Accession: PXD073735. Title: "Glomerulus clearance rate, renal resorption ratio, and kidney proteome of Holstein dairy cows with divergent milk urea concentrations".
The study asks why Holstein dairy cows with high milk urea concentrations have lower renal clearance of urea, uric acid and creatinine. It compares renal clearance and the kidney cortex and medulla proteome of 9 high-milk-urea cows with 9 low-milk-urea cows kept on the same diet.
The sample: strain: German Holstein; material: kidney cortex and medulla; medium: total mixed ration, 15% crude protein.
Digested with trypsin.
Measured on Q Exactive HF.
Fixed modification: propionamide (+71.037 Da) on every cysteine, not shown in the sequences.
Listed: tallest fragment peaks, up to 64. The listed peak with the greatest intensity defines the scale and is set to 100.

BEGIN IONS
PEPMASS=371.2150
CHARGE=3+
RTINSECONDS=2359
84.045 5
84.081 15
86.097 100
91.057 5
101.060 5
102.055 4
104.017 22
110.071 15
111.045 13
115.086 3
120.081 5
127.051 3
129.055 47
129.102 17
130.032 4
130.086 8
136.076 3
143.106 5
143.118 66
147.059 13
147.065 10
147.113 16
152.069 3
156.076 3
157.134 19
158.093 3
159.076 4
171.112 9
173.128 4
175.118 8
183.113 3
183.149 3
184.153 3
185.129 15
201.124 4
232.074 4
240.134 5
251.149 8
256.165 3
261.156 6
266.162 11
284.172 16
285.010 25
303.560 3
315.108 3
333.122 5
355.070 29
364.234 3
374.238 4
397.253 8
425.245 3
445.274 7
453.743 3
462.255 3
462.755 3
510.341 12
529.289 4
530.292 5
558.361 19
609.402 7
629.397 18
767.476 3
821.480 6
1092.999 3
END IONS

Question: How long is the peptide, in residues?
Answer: Residues: 10.

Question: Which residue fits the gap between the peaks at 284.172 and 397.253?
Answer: Taking the difference yields 113.081, in agreement with leucine or isoleucine (L/I), residue mass 113.084.

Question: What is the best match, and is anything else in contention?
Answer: GLCGTVLIHK, probability 99%

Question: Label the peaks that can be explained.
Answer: {"y1": 147.11, "y2": 284.17, "y3": 397.25, "y4": 510.34, "y5": 609.40, "y7": 767.48, "b2": 171.11, "y1-H2O": 129.10, "y1-NH3": 130.09, "y2-H2O": 266.16, "y8-H2O 2+": 462.26, "y8-NH3 2+": 462.76, "a2": 143.12, "int CGT": 333.12, "int LIH": 364.23, "Imm-K-NH3": 84.08, "Imm-L/I": 86.10, "Imm-H": 110.07}

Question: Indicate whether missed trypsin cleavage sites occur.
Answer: The peptide contains none.

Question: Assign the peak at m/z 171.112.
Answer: You are looking at b2 at m/z 171.112, which corresponds to the first 2 residues (GL), charge 1+.